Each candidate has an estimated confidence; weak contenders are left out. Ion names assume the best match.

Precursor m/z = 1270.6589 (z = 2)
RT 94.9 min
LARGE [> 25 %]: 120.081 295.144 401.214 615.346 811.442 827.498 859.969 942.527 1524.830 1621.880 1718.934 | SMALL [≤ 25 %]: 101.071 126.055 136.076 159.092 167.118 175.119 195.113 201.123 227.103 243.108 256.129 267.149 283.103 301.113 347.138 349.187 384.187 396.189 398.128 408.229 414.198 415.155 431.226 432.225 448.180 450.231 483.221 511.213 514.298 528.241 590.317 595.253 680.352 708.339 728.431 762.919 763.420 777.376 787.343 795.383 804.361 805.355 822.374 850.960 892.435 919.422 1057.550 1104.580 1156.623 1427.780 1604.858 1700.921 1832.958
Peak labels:
175.119,y1
401.214,y3
514.298,y4
615.346,y5
728.431,y6
827.498,y7
942.527,y8
1057.550,y9
1156.623,y10
1427.780,y13
1524.830,y14
762.919,y14(2+)
1621.880,y15
811.442,y15(2+)
1718.934,y16
859.969,y16(2+)
1832.958,y17
295.144,b2
408.229,b3
708.339,b6
822.374,b7
919.422,b8
384.187,y3-17
1604.858,y15-17
1700.921,y16-18
850.960,y16-18(2+)
804.361,b7-18
805.355,b7-17
267.149,a2
167.118,internal PP-28
195.113,internal PP
227.103,internal PE
243.108,internal QN
256.129,internal PGT
301.113,internal N[Deamidated]GQ
349.187,internal PPPG
414.198,internal LN[Deamidated]GQ
415.155,internal N[Deamidated]GQN
101.071,Imm-Q
120.081,Imm-F
763.420,y14(2+) iso1
Likeliest peptide: FFLN[Deamidated]GQNPPPGTIVDDVITLPER
Certainty: 95%
PTMs: deamidation on N4
Elemental formula: C116H178N28O36
Theoretical neutral mass: 2539.2959 Da
Matched intensity: 83%
Bonds covered: 16 of 22
Protein match: Protein piwi (piwi, Q9VKM1)
Location: 734-756

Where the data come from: The sample analysed here came from Drosophila melanogaster. Peptides were produced with trypsin as the protease. For these measurements the instrument was Q Exactive and fragmentation was done by HCD.